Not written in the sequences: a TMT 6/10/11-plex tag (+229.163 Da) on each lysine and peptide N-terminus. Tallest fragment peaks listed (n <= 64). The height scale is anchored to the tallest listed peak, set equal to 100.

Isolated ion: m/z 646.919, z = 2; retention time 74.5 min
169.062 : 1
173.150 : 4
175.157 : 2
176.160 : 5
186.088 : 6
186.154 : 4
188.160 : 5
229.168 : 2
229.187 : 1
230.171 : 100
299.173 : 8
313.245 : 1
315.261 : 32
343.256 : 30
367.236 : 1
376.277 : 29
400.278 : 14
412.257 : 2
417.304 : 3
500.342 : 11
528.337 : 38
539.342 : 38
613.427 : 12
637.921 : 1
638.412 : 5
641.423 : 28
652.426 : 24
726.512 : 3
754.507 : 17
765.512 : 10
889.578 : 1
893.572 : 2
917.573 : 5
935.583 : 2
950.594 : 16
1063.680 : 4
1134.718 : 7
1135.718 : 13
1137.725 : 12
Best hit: IGQIIYK
Est. probability: 0.80
Alternatives: IGQLLYK 0.15
I/L variants: identical fragment masses.
Fragment assignments, assuming the first:
tag ion: 230.17
y2: 539.34
b3: 528.34
a1: 315.26
b1: 343.26
y1: 376.28
b4: 641.42
y3: 652.43
b5: 754.51
y6: 950.59
b2: 400.28
a4: 613.43
a3: 500.34
y4: 765.51
int(GQI): 299.17
int(GQ): 186.09
prec-NH3(2+): 638.41
b6: 917.57
a5: 726.51
int(GQII): 412.26
y5: 893.57
a6: 889.58
prec-H2O(2+): 637.92

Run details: The origin of the sample is Drosophila melanogaster. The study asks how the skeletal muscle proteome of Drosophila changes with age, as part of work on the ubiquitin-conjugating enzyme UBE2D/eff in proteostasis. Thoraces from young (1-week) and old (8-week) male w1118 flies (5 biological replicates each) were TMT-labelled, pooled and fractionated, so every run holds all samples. Recorded for this sample: run type: fraction series; strain: w1118; material: thorax (skeletal muscle), male; mixed conditions: age 1 week and 8 weeks; fraction: 14. The peptides result from digestion with trypsin. Measured on Orbitrap Fusion (HCD).